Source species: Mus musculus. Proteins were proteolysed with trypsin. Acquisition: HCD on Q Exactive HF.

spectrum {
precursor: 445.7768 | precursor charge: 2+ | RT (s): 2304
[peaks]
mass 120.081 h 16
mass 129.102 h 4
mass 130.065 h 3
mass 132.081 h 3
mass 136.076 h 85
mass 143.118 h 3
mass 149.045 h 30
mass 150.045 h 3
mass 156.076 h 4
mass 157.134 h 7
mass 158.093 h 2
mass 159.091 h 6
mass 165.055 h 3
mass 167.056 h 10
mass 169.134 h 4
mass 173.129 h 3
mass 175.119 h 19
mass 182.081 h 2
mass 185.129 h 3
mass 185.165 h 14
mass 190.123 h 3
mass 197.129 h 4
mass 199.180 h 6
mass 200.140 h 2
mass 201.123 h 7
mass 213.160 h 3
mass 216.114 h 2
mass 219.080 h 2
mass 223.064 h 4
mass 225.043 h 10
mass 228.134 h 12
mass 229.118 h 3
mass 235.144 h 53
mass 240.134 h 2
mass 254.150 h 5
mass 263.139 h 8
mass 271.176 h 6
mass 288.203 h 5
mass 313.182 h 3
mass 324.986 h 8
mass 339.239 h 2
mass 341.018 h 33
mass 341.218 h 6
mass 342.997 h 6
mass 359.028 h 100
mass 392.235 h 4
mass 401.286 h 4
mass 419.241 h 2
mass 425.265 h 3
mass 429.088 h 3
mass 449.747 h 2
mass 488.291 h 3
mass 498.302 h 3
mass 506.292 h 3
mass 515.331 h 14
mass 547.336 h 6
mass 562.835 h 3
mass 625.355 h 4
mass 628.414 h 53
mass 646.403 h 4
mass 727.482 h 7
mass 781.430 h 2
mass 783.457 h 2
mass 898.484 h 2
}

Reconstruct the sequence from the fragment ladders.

A neutral mass of 889.539 Da follows from the precursor at m/z 445.7768 with charge 2+.

The y series goes from the C-terminus, and its starting value is water plus a proton (19.018):
y1 175.119: +156.101 = R
y2 288.203: +113.084 = L/I
y3 401.286: +113.083 = L/I
y4 515.331: +114.045 = N
y5 628.414: +113.083 = L/I
y6 727.482: +99.068 = V
MH+ - last y ion: 163.06 = Y

The peptide in the match is YVLNIIR, at 889.539 Da by calculation. The masses do not tell L from I, so that choice is not read from the ladders.

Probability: 0.99
Identified fragments: Imm-Y at 136.076, y1-NH3 at 158.093, y1 at 175.119, internal-VL-CO at 185.165, internal-LN-CO at 200.140, internal-VL at 213.160, internal-LN at 228.134, a2 at 235.144, b2 at 263.139, y2-NH3 at 271.176, y2 at 288.203, internal-LNI at 341.218, y3 at 401.286, y4-NH3 at 498.302, y4 at 515.331, y5 at 628.414, y6 at 727.482